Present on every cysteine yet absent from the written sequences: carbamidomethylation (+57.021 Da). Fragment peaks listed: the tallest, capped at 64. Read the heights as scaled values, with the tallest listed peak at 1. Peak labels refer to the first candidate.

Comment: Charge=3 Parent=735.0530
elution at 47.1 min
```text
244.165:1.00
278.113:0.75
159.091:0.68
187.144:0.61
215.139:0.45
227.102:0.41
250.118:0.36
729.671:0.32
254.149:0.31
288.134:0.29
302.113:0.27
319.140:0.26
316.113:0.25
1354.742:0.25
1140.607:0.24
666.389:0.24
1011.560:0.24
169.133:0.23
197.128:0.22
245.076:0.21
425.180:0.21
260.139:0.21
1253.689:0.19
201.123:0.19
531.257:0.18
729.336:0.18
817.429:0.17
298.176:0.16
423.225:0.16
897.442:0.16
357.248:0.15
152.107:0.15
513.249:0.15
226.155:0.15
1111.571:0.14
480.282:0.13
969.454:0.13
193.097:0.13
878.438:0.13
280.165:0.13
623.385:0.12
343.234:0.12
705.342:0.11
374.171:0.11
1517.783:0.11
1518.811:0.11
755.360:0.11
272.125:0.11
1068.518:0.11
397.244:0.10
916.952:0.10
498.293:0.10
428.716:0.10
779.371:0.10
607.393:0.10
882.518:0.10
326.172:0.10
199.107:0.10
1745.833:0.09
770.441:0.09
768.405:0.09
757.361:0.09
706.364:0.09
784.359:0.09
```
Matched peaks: 187.144: a2 | 197.128: b2-H2O | 215.139: b2 | 226.155: y2-H2O | 244.165: y2 | 254.149: b3-H2O | 272.125: internal-GVD | 316.113: internal-DEA | 357.248: y3 | 607.393: y5 | 882.518: y7 | 916.952: y15(2+) | 1011.560: y8 | 1140.607: y9 | 1253.689: y10 | 1354.742: y11 | 1517.783: y12
Best match: LTGVDEAYTLEEFQHLLPK
Confidence: 99%
Molecular formula: C101H155N23O32 | Calculated monoisotopic mass: 2202.1208 Da | Bond coverage: 11 of 18 | Protein: Xaa-Pro aminopeptidase 3 (XPNPEP3, Q9NQH7) | Residues: 176-194 | Taxon: Homo sapiens | Specificity: one end was not made by the enzyme

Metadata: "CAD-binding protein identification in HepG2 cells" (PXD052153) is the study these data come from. The sample derives from Homo sapiens. Sample details: strain: HepG2; material: cell lysate; genotype: stable expression of FLAG-tagged CAD; treatment: pull-down with bait FLAG-CAD; extract: anti-FLAG M2 affinity purification, on-bead tryptic digest. The enzyme used for digestion was trypsin. Run on Q Exactive, fragmented with HCD.